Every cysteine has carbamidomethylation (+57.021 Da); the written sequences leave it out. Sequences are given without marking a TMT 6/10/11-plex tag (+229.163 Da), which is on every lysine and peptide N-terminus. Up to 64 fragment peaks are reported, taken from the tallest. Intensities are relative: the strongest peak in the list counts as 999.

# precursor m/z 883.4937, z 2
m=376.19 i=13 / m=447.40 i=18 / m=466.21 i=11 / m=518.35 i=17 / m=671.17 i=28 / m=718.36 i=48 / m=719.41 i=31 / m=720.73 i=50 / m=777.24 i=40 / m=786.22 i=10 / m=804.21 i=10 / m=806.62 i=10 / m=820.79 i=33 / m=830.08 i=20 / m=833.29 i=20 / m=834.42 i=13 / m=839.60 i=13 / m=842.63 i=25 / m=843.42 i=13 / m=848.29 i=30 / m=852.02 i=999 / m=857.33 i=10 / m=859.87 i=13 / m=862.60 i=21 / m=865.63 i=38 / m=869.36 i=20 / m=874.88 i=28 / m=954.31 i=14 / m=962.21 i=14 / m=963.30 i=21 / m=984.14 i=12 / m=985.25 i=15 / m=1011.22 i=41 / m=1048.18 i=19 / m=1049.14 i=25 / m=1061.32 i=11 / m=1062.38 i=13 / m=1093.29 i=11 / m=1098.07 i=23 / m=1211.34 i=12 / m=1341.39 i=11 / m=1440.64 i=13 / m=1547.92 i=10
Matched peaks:
mz,ion
718.36,y5
Candidate peptides: {"SLGM[Oxidation]AVEDTVAAK": 0.90}
PTMs: oxidation on M4; Calculated mass: 1764.9697 Da; Matched intensity: 3%; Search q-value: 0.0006; Protein: Ketimine reductase mu-crystallin (CRYM, Q14894); Organism: Homo sapiens

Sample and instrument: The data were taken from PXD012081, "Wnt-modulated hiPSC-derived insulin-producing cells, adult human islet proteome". The sample derives from Homo sapiens. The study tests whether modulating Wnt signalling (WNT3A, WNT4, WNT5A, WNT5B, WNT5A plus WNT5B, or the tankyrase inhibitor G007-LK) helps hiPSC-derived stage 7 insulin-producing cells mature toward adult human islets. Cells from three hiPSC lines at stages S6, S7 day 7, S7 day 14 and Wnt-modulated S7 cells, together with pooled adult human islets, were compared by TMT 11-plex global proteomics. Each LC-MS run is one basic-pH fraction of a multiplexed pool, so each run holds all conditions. The sample was digested using trypsin. Precursors were fragmented using CID; instrument: Orbitrap Fusion. Fragment m/z values are accurate only to about 0.5.